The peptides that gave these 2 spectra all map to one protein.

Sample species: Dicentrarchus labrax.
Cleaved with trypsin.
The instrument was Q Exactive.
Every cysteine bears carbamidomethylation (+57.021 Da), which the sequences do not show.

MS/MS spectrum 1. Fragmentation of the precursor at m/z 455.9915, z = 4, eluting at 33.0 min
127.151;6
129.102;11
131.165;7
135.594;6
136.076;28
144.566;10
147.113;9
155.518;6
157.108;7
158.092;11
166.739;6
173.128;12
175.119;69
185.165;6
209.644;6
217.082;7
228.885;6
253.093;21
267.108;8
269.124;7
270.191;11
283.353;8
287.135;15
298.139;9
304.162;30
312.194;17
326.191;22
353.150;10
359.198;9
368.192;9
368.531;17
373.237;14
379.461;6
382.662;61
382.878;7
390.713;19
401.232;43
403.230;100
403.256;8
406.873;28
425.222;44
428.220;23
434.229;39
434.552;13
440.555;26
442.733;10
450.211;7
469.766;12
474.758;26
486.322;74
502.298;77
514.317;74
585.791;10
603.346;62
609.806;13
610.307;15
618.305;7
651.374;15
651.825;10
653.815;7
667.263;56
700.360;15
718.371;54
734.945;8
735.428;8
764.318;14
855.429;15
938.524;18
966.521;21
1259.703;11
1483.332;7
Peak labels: y1-H2O+ at 157.108; y1-NH3+ at 158.092; y1+ at 175.119; internal ES at 217.082; internal HD at 253.093; internal HE at 267.108; b2+ at 270.191; y2-NH3+ at 287.135; y2+ at 304.162; b5++ at 326.191; b9+++ at 368.531; a3+ at 373.237; b6++ at 390.713; b3+ at 401.232; y3+ at 403.230; b10+++ at 406.873; b7-H2O++ at 425.222; y7++ at 428.220; b7++ at 434.229; b11+++ at 440.555; b8-H2O++ at 474.758; a4+ at 486.322; y4+ at 502.298; b4+ at 514.317; y10++ at 585.791; y5+ at 603.346; b10++ at 609.806; b10++ iso1 at 610.307; b5+ at 651.374; y6-H2O+ at 700.360; y6+ at 718.371; y7+ at 855.429; a8+ at 938.524; b8+ at 966.521
Candidates, best first:
1) RLMLHESVHDTVVER: 0.99

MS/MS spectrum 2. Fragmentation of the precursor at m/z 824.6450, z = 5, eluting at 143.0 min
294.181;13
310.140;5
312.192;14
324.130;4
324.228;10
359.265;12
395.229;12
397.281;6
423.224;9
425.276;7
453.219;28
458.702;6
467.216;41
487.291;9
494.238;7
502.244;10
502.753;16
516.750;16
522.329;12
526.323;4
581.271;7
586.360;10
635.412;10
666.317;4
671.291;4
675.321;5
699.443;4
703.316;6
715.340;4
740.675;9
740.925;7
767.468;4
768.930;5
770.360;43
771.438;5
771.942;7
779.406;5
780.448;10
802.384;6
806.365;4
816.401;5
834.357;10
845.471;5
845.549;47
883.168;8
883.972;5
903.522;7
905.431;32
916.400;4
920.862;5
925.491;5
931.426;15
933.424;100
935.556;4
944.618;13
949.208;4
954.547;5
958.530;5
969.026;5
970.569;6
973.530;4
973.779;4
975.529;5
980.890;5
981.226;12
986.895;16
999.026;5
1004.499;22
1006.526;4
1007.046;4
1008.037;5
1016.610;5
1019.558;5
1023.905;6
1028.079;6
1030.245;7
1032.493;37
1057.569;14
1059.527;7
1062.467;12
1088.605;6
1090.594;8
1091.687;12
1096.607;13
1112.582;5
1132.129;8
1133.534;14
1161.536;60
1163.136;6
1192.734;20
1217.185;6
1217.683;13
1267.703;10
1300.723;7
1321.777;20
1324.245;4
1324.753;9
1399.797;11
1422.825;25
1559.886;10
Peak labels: internal PTI-H2O at 294.181; internal PTI at 312.192; internal AHD at 324.130; internal PIL at 324.228; y3+ at 359.265; internal PTII at 425.276; b8-NH3++ at 458.702; b8++ at 467.216; internal PILY at 487.291; b4+ at 502.244; b9++ at 516.750; y4+ at 522.329; internal PTIIT at 526.323; b10++ at 581.271; internal PILYV at 586.360; y5+ at 635.412; internal PILYVL at 699.443; b7+ at 770.360; y13-H2O++ at 771.438; y13-H2O++ iso1 at 771.942; y13++ at 780.448; y23+++ at 845.471; y7+ at 845.549; y24+++ at 883.168; a8+ at 905.431; b8-NH3+ at 916.400; y25+++ at 920.862; b8+ at 933.424; y8+ at 944.618; y26+++ at 954.547; y17++ at 970.569; y27+++ at 986.895; a9+ at 1004.499; y18-NH3++ at 1019.558; y18++ at 1028.079; b9+ at 1032.493; y9+ at 1091.687; y19++ at 1096.607; y20++ at 1132.129; a10+ at 1133.534; b10+ at 1161.536; y10+ at 1192.734; y22++ at 1217.185; y22++ iso1 at 1217.683; y23++ at 1267.703; y11+ at 1321.777; y24++ at 1324.245; y24++ iso1 at 1324.753; y12+ at 1422.825; y13+ at 1559.886
Candidates, best first:
1) VMDRPGNYVEPTIITGLAHDAPIVHTETFVPILYVLK: 0.99

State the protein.
Alpha-aminoadipic semialdehyde dehydrogenase (aldh7a1, A0A8P4GDB5).

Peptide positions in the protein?
RLMLHESVHDTVVER (338-352), VMDRPGNYVEPTIITGLAHDAPIVHTETFVPILYVLK (404-440).

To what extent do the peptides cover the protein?
covered=52; length=542 residues; coverage=10%